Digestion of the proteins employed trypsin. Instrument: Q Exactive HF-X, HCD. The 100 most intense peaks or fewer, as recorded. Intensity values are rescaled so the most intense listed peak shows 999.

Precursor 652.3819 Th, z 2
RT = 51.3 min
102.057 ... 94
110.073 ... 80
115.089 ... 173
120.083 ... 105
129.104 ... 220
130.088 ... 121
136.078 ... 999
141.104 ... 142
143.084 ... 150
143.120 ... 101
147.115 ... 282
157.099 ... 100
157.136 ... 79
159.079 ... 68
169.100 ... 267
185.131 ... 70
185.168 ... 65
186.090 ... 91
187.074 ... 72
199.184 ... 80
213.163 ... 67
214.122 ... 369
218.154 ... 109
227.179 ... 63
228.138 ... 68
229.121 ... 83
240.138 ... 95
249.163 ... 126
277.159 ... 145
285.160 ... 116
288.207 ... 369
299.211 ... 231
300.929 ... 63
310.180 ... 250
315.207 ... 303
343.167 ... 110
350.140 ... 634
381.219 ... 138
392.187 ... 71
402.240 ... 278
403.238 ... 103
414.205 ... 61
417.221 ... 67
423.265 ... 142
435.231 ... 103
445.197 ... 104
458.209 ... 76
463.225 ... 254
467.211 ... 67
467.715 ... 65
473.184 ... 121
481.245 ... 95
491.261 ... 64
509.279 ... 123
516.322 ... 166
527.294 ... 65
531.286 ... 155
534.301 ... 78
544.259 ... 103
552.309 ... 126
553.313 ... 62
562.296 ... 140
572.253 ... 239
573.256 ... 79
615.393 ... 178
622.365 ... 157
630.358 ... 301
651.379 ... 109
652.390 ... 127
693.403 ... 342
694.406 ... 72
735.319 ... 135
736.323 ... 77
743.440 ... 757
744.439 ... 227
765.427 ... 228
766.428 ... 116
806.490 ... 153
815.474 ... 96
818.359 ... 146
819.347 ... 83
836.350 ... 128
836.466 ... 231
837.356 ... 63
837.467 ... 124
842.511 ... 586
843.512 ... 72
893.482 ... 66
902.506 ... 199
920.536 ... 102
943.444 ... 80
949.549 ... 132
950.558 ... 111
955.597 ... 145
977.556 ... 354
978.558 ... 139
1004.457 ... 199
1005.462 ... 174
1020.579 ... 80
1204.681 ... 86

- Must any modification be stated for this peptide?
  The answer is no.

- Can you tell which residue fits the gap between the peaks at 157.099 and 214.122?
  That is a gap of 57.023, so it matches glycine (G) (residue mass 57.021).

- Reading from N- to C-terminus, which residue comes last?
  Lysine [K].

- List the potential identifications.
  VGGLGNLALQYAK
Match probability: 99%

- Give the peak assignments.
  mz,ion
129.104,a2
130.088,y1-NH3
136.078,imm(Y)
147.115,y1
157.099,b2
214.122,b3
218.154,y2
228.138,internal GGL
285.160,internal LGN
381.219,y3
481.245,b6-NH3
509.279,y4
622.365,y5
693.403,y6
694.406,y6 M+1
806.490,y7
920.536,y8
977.556,y9
978.558,y9 M+1
1204.681,y12